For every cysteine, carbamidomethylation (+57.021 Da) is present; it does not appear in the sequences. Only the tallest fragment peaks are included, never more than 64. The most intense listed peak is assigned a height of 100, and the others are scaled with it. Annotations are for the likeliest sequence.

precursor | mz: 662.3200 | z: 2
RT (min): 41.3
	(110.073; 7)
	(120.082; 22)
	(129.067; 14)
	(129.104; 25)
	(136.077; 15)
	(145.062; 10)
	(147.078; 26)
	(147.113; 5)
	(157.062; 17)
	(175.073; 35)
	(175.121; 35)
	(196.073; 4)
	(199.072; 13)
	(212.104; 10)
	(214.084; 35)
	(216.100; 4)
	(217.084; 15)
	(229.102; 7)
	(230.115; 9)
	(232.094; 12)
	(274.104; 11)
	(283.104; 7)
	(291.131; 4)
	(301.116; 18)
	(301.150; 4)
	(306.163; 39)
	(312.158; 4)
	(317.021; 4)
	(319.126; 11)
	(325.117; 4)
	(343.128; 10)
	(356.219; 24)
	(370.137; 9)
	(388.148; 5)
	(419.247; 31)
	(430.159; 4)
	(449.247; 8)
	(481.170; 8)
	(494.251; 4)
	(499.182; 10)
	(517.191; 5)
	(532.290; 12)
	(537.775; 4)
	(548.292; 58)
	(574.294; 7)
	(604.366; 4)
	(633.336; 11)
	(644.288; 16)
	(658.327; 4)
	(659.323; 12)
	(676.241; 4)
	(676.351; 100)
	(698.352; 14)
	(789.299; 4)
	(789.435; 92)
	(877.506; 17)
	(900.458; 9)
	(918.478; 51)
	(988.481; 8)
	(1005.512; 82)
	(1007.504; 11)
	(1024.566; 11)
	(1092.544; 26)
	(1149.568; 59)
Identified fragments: 145.062: int(SG), 147.078: a2, 157.062: b2-H2O, 175.073: b2, 175.121: y1, 199.072: int(SE-H2O), 214.084: b3-H2O, 217.084: int(SE), 232.094: b3, 291.131: a4, 301.116: b4-H2O, 306.163: y2, 319.126: b4, 388.148: b5-H2O, 419.247: y3, 494.251: y8-H2O(2+), 517.191: b6-H2O, 537.775: y9-H2O(2+), 548.292: y4, 659.323: y5-NH3, 676.351: y5, 789.435: y6, 918.478: y7, 988.481: y8-NH3, 1005.512: y8, 1092.544: y9, 1149.568: y10
Ranking:
1. SSGSSELQEIMR | very high
Mods: none
Formula: C52H90N16O22S
Calculated mass: 1322.6136 Da
Error: +8.9 ppm
Neutral mass: 1322.625 Da
Order not shown by the fragments: none

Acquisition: Organism of origin: Homo sapiens. Ions fragmented via HCD.